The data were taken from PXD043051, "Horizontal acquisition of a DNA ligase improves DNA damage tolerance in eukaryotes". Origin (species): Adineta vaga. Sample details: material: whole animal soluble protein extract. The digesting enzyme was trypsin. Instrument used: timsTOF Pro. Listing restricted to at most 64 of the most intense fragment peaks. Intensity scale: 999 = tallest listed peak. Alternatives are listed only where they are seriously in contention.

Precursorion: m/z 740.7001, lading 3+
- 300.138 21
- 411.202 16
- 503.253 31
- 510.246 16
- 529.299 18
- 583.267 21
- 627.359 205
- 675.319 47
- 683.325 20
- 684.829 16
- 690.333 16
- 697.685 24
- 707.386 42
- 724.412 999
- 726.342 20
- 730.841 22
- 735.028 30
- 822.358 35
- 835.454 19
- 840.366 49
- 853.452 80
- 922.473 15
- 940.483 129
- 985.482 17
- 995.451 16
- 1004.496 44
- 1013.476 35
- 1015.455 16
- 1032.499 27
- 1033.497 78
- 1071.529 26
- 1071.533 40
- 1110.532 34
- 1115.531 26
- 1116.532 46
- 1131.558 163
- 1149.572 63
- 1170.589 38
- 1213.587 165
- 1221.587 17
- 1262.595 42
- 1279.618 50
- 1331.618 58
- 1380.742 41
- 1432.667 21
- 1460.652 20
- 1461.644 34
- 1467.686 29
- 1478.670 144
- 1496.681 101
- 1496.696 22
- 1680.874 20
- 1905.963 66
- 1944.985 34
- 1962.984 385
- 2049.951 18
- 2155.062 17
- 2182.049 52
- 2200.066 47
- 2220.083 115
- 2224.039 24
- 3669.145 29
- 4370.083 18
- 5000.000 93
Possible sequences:
#1 EQGPQYHPIVMSEPPINQR | weak, 50%
#2 EQGPQYHPLVMSEPPINQR | weak, 50%
Mass alone cannot separate the I and L versions.
Peak identities (top candidate): 627.359 y5, 724.412 y6, 853.452 y7, 940.483 y8, 1071.529 y9, 1170.589 y10, 1380.742 y12, 1680.874 y14, 1905.963 y16, 1962.984 y17, 697.685 y18 3+, 840.366 b7, 1149.572 b10, 1496.681 b13, 707.386 y6-NH3, 835.454 y7-H2O, 922.473 y8-H2O, 1944.985 y17-H2O, 822.358 b7-H2O, 1032.499 b9-H2O, 1131.558 b10-H2O, 1262.595 b11-H2O, 675.319 b12-H2O 2+, 1478.670 b13-H2O, 735.028 precursor-NH3 3+, 2220.083 precursor, 411.202 internal QGPQ